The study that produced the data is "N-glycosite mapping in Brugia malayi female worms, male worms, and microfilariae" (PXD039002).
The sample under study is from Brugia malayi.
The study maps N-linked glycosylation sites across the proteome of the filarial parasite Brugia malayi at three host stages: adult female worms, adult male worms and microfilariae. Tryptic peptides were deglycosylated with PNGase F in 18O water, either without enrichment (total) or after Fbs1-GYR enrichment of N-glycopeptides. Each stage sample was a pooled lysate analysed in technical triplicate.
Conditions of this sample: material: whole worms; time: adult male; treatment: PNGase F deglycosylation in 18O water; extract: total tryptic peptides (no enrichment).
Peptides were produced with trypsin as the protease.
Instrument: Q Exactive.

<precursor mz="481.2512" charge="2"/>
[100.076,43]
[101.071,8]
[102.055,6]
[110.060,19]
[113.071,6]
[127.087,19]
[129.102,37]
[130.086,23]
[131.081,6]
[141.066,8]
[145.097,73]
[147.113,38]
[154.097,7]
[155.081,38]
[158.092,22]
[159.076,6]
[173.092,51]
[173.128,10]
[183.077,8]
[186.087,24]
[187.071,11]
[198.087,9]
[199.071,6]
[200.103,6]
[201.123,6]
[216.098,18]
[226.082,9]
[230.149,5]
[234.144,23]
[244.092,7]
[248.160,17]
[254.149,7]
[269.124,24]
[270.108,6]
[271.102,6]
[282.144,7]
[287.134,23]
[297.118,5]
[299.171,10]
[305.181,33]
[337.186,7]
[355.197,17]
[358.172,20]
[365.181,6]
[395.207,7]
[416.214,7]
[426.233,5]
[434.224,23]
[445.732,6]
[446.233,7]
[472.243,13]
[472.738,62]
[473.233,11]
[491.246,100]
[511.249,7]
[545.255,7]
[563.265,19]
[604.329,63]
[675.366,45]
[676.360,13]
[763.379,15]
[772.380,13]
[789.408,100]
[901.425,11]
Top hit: ATNALGEGTK
ID confidence: 99%
Elemental formula: C39H68N12O16
Mass error: +0.2 ppm
Bonds covered: 9 of 9
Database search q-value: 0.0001
Protein: Prion-like-, putative (Bma-ketn-1, A0A4E9FQM8)
Neutral mass: 960.488 Da
Order taken from the database: none
Peak annotations: y1 = 147.11, y2 = 248.16, y3 = 305.18, y4 = 434.22, y5 = 491.25, y6 = 604.33, y7 = 675.37, y8 = 789.41, y8^2+ = 395.21, y9^2+ = 445.73, b2 = 173.09, b3 = 287.13, b4 = 358.17, y1-H2O = 129.10, y1-NH3 = 130.09, y2-H2O = 230.15, y4-H2O = 416.21, y5-H2O = 473.23, y8-NH3 = 772.38, b2-H2O = 155.08, b3-H2O = 269.12, b3-NH3 = 270.11, b6-NH3 = 511.25, a2 = 145.10, prec-H2O^2+ = 472.24, prec-NH3^2+ = 472.74, int(GT-CO) = 131.08, int(GT-H2O) = 141.07, int(NA-CO) = 158.09, int(GT) = 159.08, int(NA) = 186.09, int(GE) = 187.07, int(TN-H2O) = 198.09, int(TN) = 216.10, int(GEG-H2O) = 226.08, int(GEG) = 244.09, int(NAL) = 299.17, imm. E = 102.06